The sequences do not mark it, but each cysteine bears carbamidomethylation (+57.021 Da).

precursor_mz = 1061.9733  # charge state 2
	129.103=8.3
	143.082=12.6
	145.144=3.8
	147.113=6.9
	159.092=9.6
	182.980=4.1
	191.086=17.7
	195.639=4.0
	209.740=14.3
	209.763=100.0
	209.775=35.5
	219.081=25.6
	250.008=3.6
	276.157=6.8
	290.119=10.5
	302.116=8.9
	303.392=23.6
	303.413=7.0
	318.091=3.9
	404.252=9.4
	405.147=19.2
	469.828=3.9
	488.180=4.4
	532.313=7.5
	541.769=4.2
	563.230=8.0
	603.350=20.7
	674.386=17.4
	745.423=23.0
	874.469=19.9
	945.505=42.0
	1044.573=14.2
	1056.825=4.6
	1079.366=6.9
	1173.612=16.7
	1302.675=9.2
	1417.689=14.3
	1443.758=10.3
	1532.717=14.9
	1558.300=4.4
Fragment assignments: 147.11: y1, 276.16: y2, 404.25: y3, 532.31: y4, 603.35: y5, 674.39: y6, 745.42: y7, 874.47: y8, 945.51: y9, 1044.57: y10, 1173.61: y11, 1417.69: y13, 1532.72: y14, 219.08: b2, 290.12: b3, 405.15: b4, 1079.37: b9, 129.10: y1-H2O, 191.09: a2, 143.08: int. AA, 302.12: int. DW, 488.18: int. ADWD, 159.09: Imm-W
Interpretation: SMADWDDEEVAEAAAQKEK (confident, 99%)
Calculated mass: 2121.9161 Da | Species: Drosophila melanogaster | Neutral mass: 2121.932 Da | Residues whose order the peaks leave open: S1-M2, D7-E8

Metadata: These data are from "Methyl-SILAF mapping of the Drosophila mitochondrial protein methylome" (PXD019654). This one is from Drosophila melanogaster. For digestion, trypsin was used. The data were collected using HCD fragmentation.